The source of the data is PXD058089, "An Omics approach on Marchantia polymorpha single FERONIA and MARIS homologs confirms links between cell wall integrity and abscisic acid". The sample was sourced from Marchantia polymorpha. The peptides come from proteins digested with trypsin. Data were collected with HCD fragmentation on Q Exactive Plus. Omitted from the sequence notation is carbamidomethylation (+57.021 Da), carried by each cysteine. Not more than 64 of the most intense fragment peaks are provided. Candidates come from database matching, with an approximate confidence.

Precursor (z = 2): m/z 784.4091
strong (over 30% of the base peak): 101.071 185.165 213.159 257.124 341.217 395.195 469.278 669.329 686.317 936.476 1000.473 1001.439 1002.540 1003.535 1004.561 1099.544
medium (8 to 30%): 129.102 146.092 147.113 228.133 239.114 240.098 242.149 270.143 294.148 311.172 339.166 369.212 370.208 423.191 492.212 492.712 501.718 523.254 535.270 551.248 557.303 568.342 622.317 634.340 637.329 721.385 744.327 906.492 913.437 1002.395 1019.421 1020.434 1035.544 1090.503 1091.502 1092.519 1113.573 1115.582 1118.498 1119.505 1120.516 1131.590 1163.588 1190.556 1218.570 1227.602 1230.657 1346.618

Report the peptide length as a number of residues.
It has 13 residues.

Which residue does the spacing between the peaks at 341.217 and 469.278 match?
The difference is 128.061, which corresponds to glutamine (Q), residue mass 128.059.

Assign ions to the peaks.
147.11 [y1 +K], 294.15 [y2 +M[+15.9949]], 395.20 [y3 +T], 523.25 [y4 +Q], 686.32 [y5 +Y], 913.44 [y7 +QV], 1000.47 [y8 +S], 1099.54 [y9 +V], 1227.60 [y10 +Q], 213.16 [b2 +VL], 341.22 [b3 +Q], 469.28 [b4 +Q], 568.34 [b5 +V], 129.10 [y1-H2O], 622.32 [y5-CH4SO], 721.39 [y6-CH4SO], 936.48 [y8-CH4SO], 1035.54 [y9-CH4SO], 669.33 [y11-H2O++], 185.17 [a2], 370.21 [LQQ internal], 101.07 [imm Q]

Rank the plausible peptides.
VLQQVSQVYQTM[+15.9949]K
Reliability: confident
Likely also present: RANEDSATSSVVQPTAVVTTEGK (3+, m/z 783.06): 535.27 [y5], 634.34 [y6], 744.33 [b7], 1002.54 [y10], 1118.50 [b11]